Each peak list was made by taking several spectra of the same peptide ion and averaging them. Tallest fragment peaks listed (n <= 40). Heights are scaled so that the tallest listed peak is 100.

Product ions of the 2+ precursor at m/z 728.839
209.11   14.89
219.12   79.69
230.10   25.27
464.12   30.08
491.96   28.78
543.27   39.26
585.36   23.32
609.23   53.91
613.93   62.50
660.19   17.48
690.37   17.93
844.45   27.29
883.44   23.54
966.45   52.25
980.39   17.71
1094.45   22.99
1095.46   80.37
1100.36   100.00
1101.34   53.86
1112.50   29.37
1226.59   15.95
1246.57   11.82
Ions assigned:
a5+: 464.12
b5+: 491.96
y5+: 543.27
y11++: 585.36
y12++: 613.93
b7-H2O+: 660.19
y10-H2O+: 1094.45
y10-NH3+: 1095.46
b11+: 1100.36
b11+ 13C: 1101.34
y10+: 1112.50
y12+: 1226.59
Proposed peptide: DDGGFGEVHADPIK (90%)
PTMs: none
Monoisotopic mass: 1455.6630 Da
Intensity explained: 61%
Residues the ladder does not order: G6-H9, A10-D11, P12-K14

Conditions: Origin (species): Zea mays. Fragmentation type: HCD. Fragments were measured at unit resolution, so match them within 0.5 m/z.